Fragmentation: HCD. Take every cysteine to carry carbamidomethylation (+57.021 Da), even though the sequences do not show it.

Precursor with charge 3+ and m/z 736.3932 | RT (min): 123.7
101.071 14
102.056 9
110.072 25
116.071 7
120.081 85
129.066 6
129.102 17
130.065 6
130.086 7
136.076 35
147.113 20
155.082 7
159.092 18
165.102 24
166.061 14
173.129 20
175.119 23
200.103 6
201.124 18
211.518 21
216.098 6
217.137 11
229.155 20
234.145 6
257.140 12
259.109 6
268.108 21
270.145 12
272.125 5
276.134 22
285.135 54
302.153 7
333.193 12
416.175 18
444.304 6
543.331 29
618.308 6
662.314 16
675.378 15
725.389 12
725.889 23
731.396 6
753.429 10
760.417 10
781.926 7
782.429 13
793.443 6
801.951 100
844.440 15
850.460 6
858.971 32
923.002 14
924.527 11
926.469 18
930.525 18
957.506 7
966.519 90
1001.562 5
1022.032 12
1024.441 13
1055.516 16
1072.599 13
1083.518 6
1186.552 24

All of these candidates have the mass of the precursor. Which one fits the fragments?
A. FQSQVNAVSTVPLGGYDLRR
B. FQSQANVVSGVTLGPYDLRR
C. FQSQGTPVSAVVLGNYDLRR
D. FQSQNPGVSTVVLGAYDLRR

D

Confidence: firm
Ions assigned:
m/z 101.071: Imm-Q
m/z 120.081: Imm-F
m/z 129.066: internal GA
m/z 136.076: Imm-Y
m/z 155.082: internal PG
m/z 173.129: internal TV-CO
m/z 175.119: y1
m/z 201.124: internal TV
m/z 216.098: internal QS
m/z 259.109: b2-NH3
m/z 276.134: b2
m/z 444.304: y3
m/z 675.378: y12++
m/z 753.429: y14++
m/z 801.951: y15++
m/z 850.460: y7
m/z 858.971: y16++
m/z 923.002: y17++
m/z 957.506: y18-H2O++
m/z 966.519: y18++
m/z 1022.032: y19-NH3++